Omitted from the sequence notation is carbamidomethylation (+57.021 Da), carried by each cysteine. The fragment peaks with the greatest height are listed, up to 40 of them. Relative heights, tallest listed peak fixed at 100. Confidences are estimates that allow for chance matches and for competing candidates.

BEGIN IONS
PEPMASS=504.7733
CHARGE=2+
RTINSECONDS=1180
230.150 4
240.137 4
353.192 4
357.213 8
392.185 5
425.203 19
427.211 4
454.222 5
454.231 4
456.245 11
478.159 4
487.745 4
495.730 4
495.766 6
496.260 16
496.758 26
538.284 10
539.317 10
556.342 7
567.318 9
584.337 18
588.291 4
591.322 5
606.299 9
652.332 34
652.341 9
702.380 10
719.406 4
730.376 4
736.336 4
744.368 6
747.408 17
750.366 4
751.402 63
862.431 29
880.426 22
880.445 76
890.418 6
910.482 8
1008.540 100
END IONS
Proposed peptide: KEVNLYN(+0.98)K
Assignment confidence: firm
Elemental formula: C45H73N11O15
Theoretical neutral mass: 1007.5288 Da
Precursor mass error: +3.3 ppm
Share of listed intensity explained: 75%
Bond coverage: 7 of 7
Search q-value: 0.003
Residues the ladder does not order: none
Fragment assignments: [(230.15, "a2+"), (240.14, "b2-H2O+"), (357.21, "b3+"), (392.19, "LYN(+0.98) internal"), (425.20, "y3+"), (454.23, "b4-NH3+"), (456.25, "EVNL internal"), (495.77, "p-H2O++"), (496.26, "p-NH3++"), (538.28, "y4+"), (556.34, "a5+"), (567.32, "b5-NH3+"), (584.34, "b5+"), (652.33, "y5+"), (719.41, "a6+"), (730.38, "b6-NH3+"), (747.41, "b6+"), (751.40, "y6+"), (862.43, "b7+"), (880.45, "y7+"), (1008.54, "p+")]

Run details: Source species: Chryseobacterium nematophagum. Sample details: material: culture supernatant (secreted proteins); genotype: wild type; time: overnight culture; extract: TCA precipitation. The digestion used trypsin. Instrument = timsTOF HT.